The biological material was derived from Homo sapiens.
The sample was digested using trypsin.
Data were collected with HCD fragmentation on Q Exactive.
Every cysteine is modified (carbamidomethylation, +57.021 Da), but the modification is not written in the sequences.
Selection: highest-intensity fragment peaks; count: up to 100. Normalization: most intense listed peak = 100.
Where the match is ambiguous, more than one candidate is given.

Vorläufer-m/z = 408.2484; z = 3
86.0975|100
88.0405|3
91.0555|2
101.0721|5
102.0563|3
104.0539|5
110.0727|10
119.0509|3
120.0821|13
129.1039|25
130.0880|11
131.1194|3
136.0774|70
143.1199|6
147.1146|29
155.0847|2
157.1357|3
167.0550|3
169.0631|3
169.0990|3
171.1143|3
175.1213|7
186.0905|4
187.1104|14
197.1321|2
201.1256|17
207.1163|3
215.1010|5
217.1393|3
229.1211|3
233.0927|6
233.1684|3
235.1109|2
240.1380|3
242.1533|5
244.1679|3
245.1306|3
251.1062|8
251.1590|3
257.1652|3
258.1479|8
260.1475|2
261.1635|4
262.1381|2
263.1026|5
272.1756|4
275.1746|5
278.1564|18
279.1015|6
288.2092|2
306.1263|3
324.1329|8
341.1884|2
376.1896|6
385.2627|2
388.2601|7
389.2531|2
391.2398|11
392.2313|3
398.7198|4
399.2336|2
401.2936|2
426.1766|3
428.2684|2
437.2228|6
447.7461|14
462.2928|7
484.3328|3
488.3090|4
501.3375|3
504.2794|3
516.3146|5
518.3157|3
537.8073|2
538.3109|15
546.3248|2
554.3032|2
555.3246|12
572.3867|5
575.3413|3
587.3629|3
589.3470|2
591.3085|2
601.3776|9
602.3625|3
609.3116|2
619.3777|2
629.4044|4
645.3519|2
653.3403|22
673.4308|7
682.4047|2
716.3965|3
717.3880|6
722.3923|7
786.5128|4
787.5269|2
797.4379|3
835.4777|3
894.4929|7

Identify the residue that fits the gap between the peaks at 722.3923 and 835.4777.
Observed difference: 113.0854. Matching residue: leucine or isoleucine (L/I). Residue mass: 113.0841.

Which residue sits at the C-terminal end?
Residue: lysine (K).

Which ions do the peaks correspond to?
147.11 (y1), 275.17 (y2), 388.26 (y3), 501.34 (y4), 572.39 (y5), 673.43 (y6), 786.51 (y7), 462.29 (y8^2+), 555.32 (y10^2+), 171.11 (b2), 437.22 (b4), 722.39 (b7), 835.48 (b8), 129.10 (y1-18), 130.09 (y1-17), 257.17 (y2-18), 258.15 (y2-17), 546.32 (y10-18^2+), 143.12 (a2), 324.13 (GEH internal), 86.10 (immonium L/I), 101.07 (immonium Q), 102.06 (immonium E), 110.07 (immonium H)

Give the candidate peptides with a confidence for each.
LGEHLTAILQK (0.99)